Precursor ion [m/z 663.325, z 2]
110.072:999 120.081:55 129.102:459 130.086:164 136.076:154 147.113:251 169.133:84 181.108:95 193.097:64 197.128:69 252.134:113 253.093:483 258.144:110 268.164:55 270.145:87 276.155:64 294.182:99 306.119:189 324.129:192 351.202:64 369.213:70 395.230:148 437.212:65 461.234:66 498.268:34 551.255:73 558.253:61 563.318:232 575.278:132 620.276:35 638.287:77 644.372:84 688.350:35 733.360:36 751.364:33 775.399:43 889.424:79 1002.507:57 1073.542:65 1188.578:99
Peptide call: HDALNSINNAEK
Estimated probability: 99%
Elemental formula: C54H88N18O21; Theoretical neutral mass: 1324.6371 Da; Intensity explained: 72%; Bond coverage: 10 of 11; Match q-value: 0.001; From protein: Small ribosomal subunit protein uS8 (crp-27, Q7RV75); Residues: 8-19; Order not fixed by the main ion series: N9-A10
Identified fragments: {"110.072": "imm H", "129.102": "y1-H2O", "130.086": "y1-NH3", "147.113": "y1", "253.093": "b2", "258.144": "y2-H2O", "276.155": "y2", "306.119": "b3-H2O", "324.129": "b3", "437.212": "b4", "461.234": "y4", "551.255": "b5", "558.253": "y5-NH3", "575.278": "y5", "620.276": "b6-H2O", "638.287": "b6", "688.350": "y6", "733.360": "b7-H2O", "751.364": "b7", "775.399": "y7", "889.424": "y8", "1002.507": "y9", "1073.542": "y10", "1188.578": "y11"}

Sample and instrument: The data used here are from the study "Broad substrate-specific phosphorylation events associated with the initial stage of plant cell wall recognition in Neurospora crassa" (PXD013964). The sample material stems from Neurospora crassa. Sample conditions: strain: FGSC 2489; genotype: wild type; medium: Vogel's salts, pre-grown on 2% sucrose; treatment: glucomannodextrins; dose: 2 mM; time: 2 minute. The proteins underwent trypsin digestion. Instrument = Q Exactive.